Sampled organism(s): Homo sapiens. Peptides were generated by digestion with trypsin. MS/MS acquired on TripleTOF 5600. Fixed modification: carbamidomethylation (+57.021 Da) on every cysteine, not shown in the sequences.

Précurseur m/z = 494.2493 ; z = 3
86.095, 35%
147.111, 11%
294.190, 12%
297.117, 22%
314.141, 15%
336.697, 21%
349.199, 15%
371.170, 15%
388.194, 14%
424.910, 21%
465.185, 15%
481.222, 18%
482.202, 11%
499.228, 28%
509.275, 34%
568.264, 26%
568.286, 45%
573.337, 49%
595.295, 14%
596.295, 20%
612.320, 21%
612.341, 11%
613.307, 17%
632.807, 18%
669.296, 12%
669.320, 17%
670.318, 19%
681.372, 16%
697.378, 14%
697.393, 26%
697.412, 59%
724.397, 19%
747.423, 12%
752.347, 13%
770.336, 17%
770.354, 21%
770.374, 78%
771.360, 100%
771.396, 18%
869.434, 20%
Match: QGQGQLVTCSGAFK
Reliability: confident
Elemental formula: C62H101N19O21S | Calculated mass: 1479.7140 Da | Mass error: +8.1 ppm | Bond coverage: 8 of 13 | Stretches of unproven order: Q1-Q3, S10-F13
Interpreted peaks: [(86.095, "imm L/I"), (147.111, "y1"), (297.117, "b3-NH3"), (314.141, "b3"), (371.170, "b4"), (481.222, "b5-H2O"), (482.202, "b5-NH3"), (499.228, "b5"), (509.275, "y5"), (595.295, "b6-NH3"), (612.320, "b6"), (669.296, "y6"), (752.347, "y7-H2O"), (770.354, "y7"), (869.434, "y8")]